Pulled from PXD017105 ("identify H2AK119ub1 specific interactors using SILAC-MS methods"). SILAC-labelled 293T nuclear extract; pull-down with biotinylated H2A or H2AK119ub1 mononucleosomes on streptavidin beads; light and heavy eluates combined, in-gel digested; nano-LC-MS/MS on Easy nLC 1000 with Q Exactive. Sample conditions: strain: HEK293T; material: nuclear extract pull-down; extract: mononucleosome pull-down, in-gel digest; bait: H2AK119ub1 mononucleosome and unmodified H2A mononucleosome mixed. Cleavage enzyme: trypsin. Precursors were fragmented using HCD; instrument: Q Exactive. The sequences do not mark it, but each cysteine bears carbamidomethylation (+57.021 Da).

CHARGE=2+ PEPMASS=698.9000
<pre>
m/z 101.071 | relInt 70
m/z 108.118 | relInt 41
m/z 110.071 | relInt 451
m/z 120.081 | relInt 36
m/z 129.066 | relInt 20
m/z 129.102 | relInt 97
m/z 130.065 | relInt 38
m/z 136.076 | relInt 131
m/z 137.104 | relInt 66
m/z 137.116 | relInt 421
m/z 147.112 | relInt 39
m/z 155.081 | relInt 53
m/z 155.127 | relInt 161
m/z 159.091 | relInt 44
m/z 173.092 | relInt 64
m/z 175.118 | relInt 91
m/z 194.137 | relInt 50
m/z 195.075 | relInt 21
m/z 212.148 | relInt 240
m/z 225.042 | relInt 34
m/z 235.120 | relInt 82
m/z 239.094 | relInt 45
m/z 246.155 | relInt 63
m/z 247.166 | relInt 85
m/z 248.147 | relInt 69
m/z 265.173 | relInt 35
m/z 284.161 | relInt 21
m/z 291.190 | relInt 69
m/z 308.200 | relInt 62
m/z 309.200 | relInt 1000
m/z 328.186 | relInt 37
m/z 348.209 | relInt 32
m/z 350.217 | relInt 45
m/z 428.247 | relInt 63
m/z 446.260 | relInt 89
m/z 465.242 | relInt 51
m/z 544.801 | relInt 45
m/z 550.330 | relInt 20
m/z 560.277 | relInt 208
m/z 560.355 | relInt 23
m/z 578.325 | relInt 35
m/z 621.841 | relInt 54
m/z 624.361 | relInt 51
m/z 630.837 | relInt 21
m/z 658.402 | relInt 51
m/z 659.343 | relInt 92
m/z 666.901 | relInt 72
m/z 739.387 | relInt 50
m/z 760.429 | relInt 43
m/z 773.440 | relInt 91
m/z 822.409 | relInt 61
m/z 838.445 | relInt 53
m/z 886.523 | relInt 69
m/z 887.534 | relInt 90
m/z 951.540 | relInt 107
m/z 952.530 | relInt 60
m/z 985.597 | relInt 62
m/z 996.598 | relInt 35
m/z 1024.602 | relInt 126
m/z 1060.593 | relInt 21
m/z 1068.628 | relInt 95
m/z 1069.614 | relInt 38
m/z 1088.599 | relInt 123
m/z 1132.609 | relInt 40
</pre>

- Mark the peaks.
  155.127 y1+ +K[Label:13C(6)15N(2)] | 212.148 y2+ +G | 309.200 y3+ +P | 446.260 y4+ +H | 658.402 y6+ +VL | 773.440 y7+ +D | 886.523 y8+ +I | 985.597 y9+ +V | 1132.609 y10+ +M[Oxidation] | 630.837 y11++ +Q | 265.173 b2+ +K[Label:13C(6)15N(2)]Q | 624.361 b5+ +M[Oxidation]VI | 739.387 b6+ +D | 838.445 b7+ +V | 951.540 b8+ +L | 1088.599 b9+ +H | 544.801 b9++ | 621.841 b11++ +PG | 137.116 y1-H2O+ | 194.137 y2-H2O+ | 291.190 y3-H2O+ | 428.247 y4-H2O+ | 1068.628 y10-CH4SO+ | 247.166 b2-H2O+ | 248.147 b2-NH3+ | 348.209 b3-CH4SO+ | 1024.602 b9-CH4SO+ | 666.901 parent-CH4SO++ | 155.081 internal PG | 235.120 internal HP | 328.186 internal VID | 350.217 internal VLH | 465.242 internal DVLH | 101.071 Imm-Q | 110.071 Imm-H

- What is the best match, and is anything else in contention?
  K[Label:13C(6)15N(2)]QM[Oxidation]VIDVLHPGK[Label:13C(6)15N(2)] - 0.99

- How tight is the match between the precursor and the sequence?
  From the calculated m/z, 698.9012, an error of -1.8 ppm follows.

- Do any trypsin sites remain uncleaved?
  Zero.

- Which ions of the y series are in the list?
  y1, y2, y3, y4, y6, y7, y8, y9, y10 and y11.

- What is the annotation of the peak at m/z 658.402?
  At m/z 658.402: y6+, corresponding to the last 6 residues (VLHPGK), charge 1+.